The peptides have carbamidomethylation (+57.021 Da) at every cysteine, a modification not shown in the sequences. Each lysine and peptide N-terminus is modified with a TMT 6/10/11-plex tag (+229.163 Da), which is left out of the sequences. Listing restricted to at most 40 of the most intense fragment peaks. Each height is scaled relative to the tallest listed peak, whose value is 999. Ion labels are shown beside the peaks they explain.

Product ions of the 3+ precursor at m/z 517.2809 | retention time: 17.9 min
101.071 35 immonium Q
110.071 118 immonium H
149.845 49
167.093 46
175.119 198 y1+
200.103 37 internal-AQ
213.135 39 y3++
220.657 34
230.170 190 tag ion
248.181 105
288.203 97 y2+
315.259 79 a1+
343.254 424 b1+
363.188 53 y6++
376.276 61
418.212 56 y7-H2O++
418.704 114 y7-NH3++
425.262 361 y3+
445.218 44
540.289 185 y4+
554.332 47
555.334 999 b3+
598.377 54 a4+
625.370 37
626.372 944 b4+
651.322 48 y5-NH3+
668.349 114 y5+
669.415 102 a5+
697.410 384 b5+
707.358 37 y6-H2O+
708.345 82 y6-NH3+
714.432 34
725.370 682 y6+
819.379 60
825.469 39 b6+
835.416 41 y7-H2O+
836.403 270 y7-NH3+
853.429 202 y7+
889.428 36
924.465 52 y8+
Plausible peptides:
  LPDAAQGQDHLR	99%
Molecular formula: C63[13C]4H109N20[15N]O21 | From protein: Peroxidase (CTHT_0054130, G0SBM7) | Residues: 208-219 | Order not fixed by the main ion series: P2-D3

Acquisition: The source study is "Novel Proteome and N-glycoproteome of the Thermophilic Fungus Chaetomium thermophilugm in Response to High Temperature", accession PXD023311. This sample is of Thermochaetoides thermophila origin. Conditions of this sample: strain: CGMCC 3.17990; material: mycelium; medium: CCM medium; time: 3 days growth; temperature: 30, 50 and 55 °C mixed in one TMT set; fraction: 4. The enzyme used for digestion was trypsin. Tandem mass spectra were obtained on Q Exactive Plus by means of HCD fragmentation.